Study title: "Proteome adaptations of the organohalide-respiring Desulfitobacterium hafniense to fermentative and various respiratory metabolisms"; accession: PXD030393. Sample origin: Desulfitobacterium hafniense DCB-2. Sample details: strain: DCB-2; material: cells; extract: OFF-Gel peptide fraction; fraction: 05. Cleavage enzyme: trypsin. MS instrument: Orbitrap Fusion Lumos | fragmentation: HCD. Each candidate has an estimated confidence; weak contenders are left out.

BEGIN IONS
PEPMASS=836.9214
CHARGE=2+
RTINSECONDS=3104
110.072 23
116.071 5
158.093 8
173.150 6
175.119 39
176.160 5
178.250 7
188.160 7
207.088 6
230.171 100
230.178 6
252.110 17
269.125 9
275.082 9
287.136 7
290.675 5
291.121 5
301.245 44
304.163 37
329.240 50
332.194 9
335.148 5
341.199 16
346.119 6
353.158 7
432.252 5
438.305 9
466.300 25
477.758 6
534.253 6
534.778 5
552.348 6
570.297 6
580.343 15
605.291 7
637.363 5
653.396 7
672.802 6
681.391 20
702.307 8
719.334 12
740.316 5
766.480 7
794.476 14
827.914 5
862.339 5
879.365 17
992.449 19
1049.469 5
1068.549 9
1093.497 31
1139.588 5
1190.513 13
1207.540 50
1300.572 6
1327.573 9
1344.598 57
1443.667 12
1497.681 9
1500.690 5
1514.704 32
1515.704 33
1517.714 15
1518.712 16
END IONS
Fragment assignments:
m/z 175.119: y1
m/z 304.163: y2
m/z 534.253: y4
m/z 605.291: y5
m/z 719.334: y6
m/z 879.365: y7
m/z 992.449: y8
m/z 1093.497: y9
m/z 1207.540: y10
m/z 1344.598: y11
m/z 672.802: y11(2+)
m/z 329.240: b1
m/z 466.300: b2
m/z 580.343: b3
m/z 681.391: b4
m/z 794.476: b5
m/z 477.758: b6(2+)
m/z 1068.549: b7
m/z 534.778: b7(2+)
m/z 1139.588: b8
m/z 570.297: b8(2+)
m/z 158.093: y1-NH3
m/z 287.136: y2-NH3
m/z 702.307: y6-NH3
m/z 862.339: y7-NH3
m/z 1190.513: y10-NH3
m/z 1327.573: y11-NH3
m/z 301.245: a1
m/z 438.305: a2
m/z 552.348: a3
m/z 653.396: a4
m/z 766.480: a5
m/z 827.914: p-H2O(2+)
m/z 252.110: int HN
m/z 275.082: int C(+57.02)N
m/z 335.148: int HNT-H2O
m/z 346.119: int C(+57.02)NA
m/z 353.158: int HNT
m/z 110.072: Imm-H
m/z 230.171: intact tag
Best match: (+229.16)-VHNTIC(+57.02)NATEER
Reliability: almost certain, 99%
Chemical formula: C65[13C]4H114N21[15N]O24S
Matched intensity: 76%
Protein match: 4-hydroxy-3-methylbut-2-enyl diphosphate reductase (ispH, B8G2Q3)
Observed mass: 1671.828 Da
Order not shown by the fragments: T9-E10